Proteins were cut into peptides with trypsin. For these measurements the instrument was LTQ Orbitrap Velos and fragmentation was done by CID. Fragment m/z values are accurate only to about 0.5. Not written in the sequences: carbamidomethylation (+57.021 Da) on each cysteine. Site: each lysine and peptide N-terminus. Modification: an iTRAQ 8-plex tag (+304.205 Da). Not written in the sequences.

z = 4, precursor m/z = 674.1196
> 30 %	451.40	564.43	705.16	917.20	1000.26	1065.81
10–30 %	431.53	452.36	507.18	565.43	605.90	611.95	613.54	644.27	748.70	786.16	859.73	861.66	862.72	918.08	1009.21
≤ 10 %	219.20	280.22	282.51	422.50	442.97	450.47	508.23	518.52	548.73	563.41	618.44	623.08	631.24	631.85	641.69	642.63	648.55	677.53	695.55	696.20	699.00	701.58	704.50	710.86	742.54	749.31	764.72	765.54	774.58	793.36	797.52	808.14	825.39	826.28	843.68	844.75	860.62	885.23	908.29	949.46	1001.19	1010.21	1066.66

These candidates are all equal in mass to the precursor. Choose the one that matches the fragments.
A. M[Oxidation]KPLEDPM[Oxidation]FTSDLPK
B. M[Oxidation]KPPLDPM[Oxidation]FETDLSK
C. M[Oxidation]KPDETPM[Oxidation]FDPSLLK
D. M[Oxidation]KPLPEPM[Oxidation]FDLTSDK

C, namely M[Oxidation]KPDETPM[Oxidation]FDPSLLK.

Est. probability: 0.99
Fragment matches:
917.20,b10++
451.40,y1
564.43,y2
1065.81,b13++
1000.26,b12-H2O++
431.53,y5++
861.66,y5
1009.21,b12++
859.73,b9++
565.43,y2 isotope
786.16,b8++
862.72,y5 isotope
613.54,b5++
442.97,b2++
843.68,y5-H2O
764.72,y4
677.53,y3
765.54,y4 isotope
844.75,y5-H2O isotope